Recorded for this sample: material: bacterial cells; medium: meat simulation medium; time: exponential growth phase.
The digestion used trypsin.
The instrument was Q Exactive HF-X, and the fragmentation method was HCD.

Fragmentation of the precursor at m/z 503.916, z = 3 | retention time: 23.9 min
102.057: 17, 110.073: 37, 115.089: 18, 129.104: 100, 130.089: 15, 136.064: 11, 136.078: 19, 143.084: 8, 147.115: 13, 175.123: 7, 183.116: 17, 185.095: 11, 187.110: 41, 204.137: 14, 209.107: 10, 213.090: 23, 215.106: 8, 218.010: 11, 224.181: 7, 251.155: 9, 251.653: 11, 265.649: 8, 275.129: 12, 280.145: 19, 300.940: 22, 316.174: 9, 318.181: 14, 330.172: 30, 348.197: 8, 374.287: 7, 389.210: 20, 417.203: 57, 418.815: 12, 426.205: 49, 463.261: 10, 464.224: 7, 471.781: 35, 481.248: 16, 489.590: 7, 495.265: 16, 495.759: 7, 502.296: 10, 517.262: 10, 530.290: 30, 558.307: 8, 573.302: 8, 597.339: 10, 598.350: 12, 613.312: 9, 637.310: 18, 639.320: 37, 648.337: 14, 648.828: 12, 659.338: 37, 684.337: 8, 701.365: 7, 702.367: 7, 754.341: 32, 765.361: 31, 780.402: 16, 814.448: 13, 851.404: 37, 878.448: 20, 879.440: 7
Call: AAHHIEPDGTYNGK
Assignment confidence: 0.99
Modifications: none
Formula: C65H96N20O22
Cleavages seen: 11 of 13
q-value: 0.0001
Source protein: Large ribosomal subunit protein bL32 (rpmF, A0A1D2L3M6)
Residues: 38-51
Observed mass: 1508.726 Da
Residues whose order the peaks leave open: G9-T10
Labelled peaks:
102.057 Imm-E
110.073 Imm-H
115.089 a2
129.104 y1-H2O
130.089 y1-NH3
136.078 Imm-Y
143.084 b2
147.115 y1
185.095 PD-CO internal
187.110 y2-NH3
204.137 y2
209.107 b4^2
213.090 PD internal
251.155 HI internal
265.649 b5^2
275.129 HH internal
280.145 b3
318.181 y3
330.172 b6^2
389.210 a4
417.203 b4
426.205 y8^2
464.224 y4-NH3
481.248 y4
502.296 a5
517.262 HHIE internal
530.290 b5
639.320 y6
659.338 b6
684.337 y12^2
754.341 y7
851.404 y8